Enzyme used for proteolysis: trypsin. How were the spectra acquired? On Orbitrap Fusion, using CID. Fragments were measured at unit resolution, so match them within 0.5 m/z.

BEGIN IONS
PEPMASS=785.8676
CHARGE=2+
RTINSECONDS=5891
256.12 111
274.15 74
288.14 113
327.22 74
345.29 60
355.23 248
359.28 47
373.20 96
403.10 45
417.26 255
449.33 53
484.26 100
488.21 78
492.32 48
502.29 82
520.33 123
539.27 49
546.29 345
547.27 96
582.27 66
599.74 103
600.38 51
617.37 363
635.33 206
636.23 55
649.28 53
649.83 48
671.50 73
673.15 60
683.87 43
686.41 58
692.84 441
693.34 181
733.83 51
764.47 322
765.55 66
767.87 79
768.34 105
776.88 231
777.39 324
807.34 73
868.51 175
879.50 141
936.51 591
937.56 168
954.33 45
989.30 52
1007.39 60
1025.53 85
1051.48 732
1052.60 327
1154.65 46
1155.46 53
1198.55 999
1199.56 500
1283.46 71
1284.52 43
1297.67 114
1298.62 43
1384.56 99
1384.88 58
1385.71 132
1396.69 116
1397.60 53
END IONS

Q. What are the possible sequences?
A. SVSVFDGDFAEEIR
Est. probability: 99%
Runners-up: none in contention

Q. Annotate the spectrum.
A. 256.12 = b3-18, 274.15 = b3, 288.14 = y2, 345.29 = a4, 355.23 = b4-18, 373.20 = b4, 417.26 = y3, 492.32 = a5, 502.29 = b5-18, 520.33 = b5, 546.29 = y4, 547.27 = y4 isotope, 599.74 = y10^2+, 600.38 = y5-17, 617.37 = y5, 635.33 = b6, 636.23 = b6 isotope, 649.28 = y11^2+, 683.87 = y12-18^2+, 692.84 = y12^2+, 764.47 = y6, 765.55 = y6 isotope, 776.88 = prec-18^2+, 807.34 = b8, 879.50 = y7, 936.51 = y8, 937.56 = y8 isotope, 954.33 = b9, 1025.53 = b10, 1051.48 = y9, 1052.60 = y9 isotope, 1154.65 = b11, 1198.55 = y10, 1199.56 = y10 isotope, 1283.46 = b12, 1284.52 = b12 isotope, 1297.67 = y11, 1298.62 = y11 isotope, 1384.56 = y12, 1396.69 = b13, 1397.60 = b13 isotope

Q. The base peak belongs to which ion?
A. The ion y10 gives the peak at m/z 1198.55; it corresponds to the last 10 residues (FDGDFAEEIR), charge 1+.